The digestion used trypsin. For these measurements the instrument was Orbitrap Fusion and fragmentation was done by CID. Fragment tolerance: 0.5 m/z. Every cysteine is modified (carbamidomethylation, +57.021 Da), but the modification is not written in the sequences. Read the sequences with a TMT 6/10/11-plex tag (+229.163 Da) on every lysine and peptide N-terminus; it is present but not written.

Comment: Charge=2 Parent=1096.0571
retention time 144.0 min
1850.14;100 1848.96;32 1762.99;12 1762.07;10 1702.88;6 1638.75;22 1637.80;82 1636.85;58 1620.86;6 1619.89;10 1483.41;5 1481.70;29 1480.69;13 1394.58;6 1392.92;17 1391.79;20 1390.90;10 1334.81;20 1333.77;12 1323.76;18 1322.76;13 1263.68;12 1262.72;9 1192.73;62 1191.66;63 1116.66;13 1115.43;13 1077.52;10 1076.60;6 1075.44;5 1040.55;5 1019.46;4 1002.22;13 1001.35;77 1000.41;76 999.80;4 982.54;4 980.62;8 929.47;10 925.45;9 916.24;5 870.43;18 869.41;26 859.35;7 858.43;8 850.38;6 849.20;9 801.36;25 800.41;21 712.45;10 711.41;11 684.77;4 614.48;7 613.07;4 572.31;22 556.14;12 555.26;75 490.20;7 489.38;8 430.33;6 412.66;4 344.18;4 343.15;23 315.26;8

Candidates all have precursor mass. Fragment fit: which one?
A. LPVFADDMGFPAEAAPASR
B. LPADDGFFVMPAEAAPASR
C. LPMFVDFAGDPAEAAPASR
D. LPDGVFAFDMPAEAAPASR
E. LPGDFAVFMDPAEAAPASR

D. The b and y ion matches total 8 for A, 10 for B, 9 for C, 20 for D and 12 for E.

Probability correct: 99%
Marked peaks:
315.26 → a1
343.15 → b1
430.33 → y4
555.26 → b3
556.14 → b3 M+1
572.31 → y6
711.41 → b5
858.43 → b6
869.41 → y9
870.43 → y9 M+1
929.47 → b7
982.54 → y10-H2O
1000.41 → y10
1076.60 → b8
1115.43 → y11
1191.66 → b9
1262.72 → y12
1322.76 → b10
1333.77 → y13
1391.79 → a11
1480.69 → y14
1619.89 → b13
1620.86 → b13 M+1
1636.85 → y16
1762.07 → b15
1762.99 → b15 M+1
1848.96 → y18